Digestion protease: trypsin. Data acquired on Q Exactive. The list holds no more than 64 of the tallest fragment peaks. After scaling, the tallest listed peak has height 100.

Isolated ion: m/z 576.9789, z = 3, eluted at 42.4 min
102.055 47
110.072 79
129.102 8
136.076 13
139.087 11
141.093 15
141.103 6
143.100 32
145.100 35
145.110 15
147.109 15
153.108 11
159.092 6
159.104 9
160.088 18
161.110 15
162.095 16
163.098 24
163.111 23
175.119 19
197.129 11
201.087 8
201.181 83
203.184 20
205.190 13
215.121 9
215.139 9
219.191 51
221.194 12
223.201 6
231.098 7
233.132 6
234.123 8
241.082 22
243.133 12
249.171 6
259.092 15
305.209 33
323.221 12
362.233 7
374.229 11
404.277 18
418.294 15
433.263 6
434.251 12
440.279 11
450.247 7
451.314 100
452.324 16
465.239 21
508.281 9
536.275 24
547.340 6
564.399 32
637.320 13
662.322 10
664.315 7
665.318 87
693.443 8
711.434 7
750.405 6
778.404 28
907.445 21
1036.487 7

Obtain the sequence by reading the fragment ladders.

The neutral mass calculated from the precursor m/z 576.9789 and charge 3+ is 1727.915 Da.

We read the y series from the C-terminus, starting from water plus a proton (19.018):
y1 451.314: +432.296 = K(+304.21)
y2 564.399: +113.085 = L/I
y3 693.443: +129.044 = E
Gap from the last y ion to MH+: 1035.48 = a gap that this step does not resolve

b ladder, read from the N-terminal end, beginning with a proton (1.007):
b1 465.239: +464.232 = C(+57.02) with the terminal +304.21
b2 536.275: +71.036 = A
b3 665.318: +129.043 = E
b4 778.404: +113.086 = L/I
b5 907.445: +129.041 = E
b6 1036.487: +129.042 = E
Taking water and the last b ion from MH+ leaves 674.42 = a gap that this step does not resolve

(+304.21)-C(+57.02)AELEEELK(+304.21) is the matched peptide, and its calculated mass is 1727.923 Da. Caveat: nothing in these steps tells L from I.

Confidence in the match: 99%
Fragment assignments: 102.055 is E immonium | 305.209 is tag ion | 451.314 is y1+ | 465.239 is b1+ | 508.281 is a2+ | 536.275 is b2+ | 564.399 is y2+ | 637.320 is a3+ | 665.318 is b3+ | 693.443 is y3+ | 750.405 is a4+ | 778.404 is b4+ | 907.445 is b5+ | 1036.487 is b6+